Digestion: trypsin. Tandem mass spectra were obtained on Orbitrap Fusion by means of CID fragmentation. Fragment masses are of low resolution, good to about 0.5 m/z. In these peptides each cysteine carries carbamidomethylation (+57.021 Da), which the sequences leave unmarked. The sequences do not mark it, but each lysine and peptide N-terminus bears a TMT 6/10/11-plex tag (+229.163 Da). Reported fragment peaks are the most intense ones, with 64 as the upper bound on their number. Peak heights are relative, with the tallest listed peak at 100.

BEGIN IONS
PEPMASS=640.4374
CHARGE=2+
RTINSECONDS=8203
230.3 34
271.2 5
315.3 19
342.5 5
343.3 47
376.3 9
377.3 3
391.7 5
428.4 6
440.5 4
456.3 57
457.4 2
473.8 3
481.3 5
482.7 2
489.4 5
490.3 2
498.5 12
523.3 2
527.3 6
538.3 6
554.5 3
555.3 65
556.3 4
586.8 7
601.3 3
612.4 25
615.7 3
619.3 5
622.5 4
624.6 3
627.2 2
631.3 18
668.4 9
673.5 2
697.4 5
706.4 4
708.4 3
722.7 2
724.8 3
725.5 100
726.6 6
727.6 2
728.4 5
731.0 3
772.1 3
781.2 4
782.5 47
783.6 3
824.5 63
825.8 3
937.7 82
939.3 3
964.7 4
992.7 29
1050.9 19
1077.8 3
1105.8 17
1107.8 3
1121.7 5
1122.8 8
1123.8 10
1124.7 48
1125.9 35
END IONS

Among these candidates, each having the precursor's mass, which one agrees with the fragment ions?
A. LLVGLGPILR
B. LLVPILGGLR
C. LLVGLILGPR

Answer: A
A count of matched b and y ions gives 12 for A, 8 for B and 9 for C.

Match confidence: firm, 99%
Explained peaks: 271.2 is y2-NH3 | 315.3 is a1 | 343.3 is b1 | 428.4 is a2 | 456.3 is b2 | 457.4 is b2 isotope | 481.3 is y4-NH3 | 498.5 is y4 | 527.3 is a3 | 555.3 is y5 or b3 | 612.4 is b4 | 631.3 is precursor-H2O++ | 668.4 is y6 | 725.5 is y7 | 726.6 is y7 isotope | 782.5 is b6 | 783.6 is b6 isotope | 824.5 is y8 | 937.7 is y9 | 992.7 is b8 | 1077.8 is a9 | 1105.8 is b9